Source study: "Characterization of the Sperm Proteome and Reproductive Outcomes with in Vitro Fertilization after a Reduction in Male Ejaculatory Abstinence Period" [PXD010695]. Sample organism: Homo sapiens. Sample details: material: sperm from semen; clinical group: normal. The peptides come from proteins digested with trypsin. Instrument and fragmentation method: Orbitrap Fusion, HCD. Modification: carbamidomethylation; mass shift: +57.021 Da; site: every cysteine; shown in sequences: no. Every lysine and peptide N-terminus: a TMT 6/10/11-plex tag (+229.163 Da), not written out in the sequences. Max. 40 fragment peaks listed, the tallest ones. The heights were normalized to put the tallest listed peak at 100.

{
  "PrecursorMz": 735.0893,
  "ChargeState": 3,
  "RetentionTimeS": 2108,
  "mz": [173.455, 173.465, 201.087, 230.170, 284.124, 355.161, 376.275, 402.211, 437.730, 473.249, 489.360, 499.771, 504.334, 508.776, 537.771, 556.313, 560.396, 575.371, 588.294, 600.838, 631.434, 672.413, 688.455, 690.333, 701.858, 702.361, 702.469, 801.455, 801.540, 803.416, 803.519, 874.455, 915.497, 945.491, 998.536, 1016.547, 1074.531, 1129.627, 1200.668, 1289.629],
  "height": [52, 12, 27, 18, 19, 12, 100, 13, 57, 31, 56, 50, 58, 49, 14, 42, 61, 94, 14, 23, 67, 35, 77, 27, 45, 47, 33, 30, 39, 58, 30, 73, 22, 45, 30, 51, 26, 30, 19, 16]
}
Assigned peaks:
y1 +K	376.275
y2 +Q	504.334
y3 +A	575.371
y4 +L	688.455
y5 +L	801.540
b4	690.333
b5 +L	803.416
b6 +A	874.455
b7 +A	945.491
b8 +E	1074.531
b10 +TN	1289.629
tag ion	230.170
Top hit: EMEALAAETNLLLAQK (prob. 90%)
Mods: only the fixed ones | Precursor mass error: +5.7 ppm | Explained intensity: 39% | Cleavages seen: 11 of 15 | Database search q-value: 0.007 | Residues whose order the peaks leave open: E1-A4, T9-N10